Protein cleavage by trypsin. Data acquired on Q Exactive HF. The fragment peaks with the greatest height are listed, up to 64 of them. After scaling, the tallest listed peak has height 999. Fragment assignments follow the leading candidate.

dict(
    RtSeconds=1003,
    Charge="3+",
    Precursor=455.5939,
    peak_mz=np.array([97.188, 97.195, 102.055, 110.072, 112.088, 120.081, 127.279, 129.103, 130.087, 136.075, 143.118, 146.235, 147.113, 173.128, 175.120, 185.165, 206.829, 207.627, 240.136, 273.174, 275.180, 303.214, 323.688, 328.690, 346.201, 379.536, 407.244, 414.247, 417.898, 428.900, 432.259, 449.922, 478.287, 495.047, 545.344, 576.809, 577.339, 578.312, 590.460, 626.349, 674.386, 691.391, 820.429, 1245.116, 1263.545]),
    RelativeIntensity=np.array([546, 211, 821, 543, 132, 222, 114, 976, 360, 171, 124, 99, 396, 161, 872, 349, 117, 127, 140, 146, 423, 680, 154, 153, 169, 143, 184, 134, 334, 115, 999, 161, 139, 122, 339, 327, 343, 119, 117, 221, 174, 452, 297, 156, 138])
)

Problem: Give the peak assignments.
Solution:
102.055	imm E
110.072	imm H
112.088	imm R-NH3
175.120	y1+
185.165	a2+
207.627	y3-H2O++
273.174	y4++
303.214	y2+
328.690	y5-H2O++
346.201	b6++
407.244	b3+
414.247	y3-H2O+
417.898	y10+++
432.259	y3+
449.922	precursor-NH3+++
478.287	b4+
545.344	y4+
576.809	y9++
577.339	b5+
626.349	y10++
674.386	y5+
691.391	b6+
820.429	b7+

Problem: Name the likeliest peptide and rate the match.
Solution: LVH[Carbamidomethyl]AVNEIEKR 90%